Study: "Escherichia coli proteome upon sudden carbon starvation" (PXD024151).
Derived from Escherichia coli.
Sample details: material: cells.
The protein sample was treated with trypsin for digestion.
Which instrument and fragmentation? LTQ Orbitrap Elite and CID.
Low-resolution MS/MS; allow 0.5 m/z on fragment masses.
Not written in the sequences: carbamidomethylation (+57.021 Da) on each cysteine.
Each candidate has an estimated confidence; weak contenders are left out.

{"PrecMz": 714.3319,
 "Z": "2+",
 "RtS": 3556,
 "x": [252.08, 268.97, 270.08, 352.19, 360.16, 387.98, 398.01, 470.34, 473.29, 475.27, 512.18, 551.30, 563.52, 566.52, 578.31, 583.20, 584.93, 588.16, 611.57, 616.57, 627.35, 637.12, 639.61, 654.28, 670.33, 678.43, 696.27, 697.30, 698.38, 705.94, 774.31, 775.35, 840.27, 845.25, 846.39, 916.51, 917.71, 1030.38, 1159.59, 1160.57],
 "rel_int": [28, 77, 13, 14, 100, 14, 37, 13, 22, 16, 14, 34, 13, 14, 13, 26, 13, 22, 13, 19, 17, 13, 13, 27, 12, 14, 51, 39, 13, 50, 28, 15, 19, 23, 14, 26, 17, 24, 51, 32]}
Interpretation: MHENAAWLDGQR
Confidence: high, 99%
Theoretical neutral mass: 1426.6412 Da
Mass error: +5.6 ppm
Bonds covered: 9 of 11
Order taken from the database: M1-H2, G10-Q11
Interpreted peaks:
y3 360.16
y4 475.27
y5 588.16
y6 774.31
y6(2+) 387.98
y7 845.25
y8 916.51
y9 1030.38
y10 1159.59
b2 268.97
b3 398.01
b4 512.18
b5 583.20
b6 654.28
b7 840.27
b11(2+) 627.35
b6-17 637.12
y6+i 775.35
y7+i 846.39
y8+i 917.71
y10+i 1160.57